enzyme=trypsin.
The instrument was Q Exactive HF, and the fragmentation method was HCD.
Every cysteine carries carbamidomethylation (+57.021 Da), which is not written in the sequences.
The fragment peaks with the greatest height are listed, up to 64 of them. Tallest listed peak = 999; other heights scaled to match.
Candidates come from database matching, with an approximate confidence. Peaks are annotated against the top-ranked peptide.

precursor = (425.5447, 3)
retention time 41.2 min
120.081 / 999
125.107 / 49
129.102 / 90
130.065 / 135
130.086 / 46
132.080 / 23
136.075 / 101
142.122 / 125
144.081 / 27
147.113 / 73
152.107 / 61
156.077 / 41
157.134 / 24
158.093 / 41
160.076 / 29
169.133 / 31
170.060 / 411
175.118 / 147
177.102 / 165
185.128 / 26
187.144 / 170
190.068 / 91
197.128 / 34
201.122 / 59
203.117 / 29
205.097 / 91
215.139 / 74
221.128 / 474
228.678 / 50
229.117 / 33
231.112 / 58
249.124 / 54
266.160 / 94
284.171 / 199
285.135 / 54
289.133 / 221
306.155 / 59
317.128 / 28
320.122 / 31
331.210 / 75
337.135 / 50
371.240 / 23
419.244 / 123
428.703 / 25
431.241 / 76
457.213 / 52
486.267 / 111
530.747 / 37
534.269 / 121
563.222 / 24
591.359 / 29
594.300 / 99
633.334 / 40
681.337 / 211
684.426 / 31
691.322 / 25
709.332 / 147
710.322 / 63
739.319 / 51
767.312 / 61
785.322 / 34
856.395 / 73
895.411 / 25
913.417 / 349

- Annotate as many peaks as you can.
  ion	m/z
y1	147.113
y2	284.171
y3	431.241
y4	594.300
y5	709.332
y6	856.395
y6^2	428.703
y7	913.417
y7^2	457.213
y8^2	530.747
b2	215.139
y1-18	129.102
y1-17	130.086
y2-18	266.160
y5-18	691.322
y7-18	895.411
b2-18	197.128
a2	187.144
int FG-28	177.102
int FG	205.097
int TF-28	221.128
int TF-18	231.112
int TF	249.124
int FH	285.135
int GFD	320.122
int DYFH	563.222
immonium F	120.081
immonium Y	136.075

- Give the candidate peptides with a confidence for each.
  LTFGFDYFHK
Conf.: 99%

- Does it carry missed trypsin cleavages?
  The peptide contains none.

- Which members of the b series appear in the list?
  b2.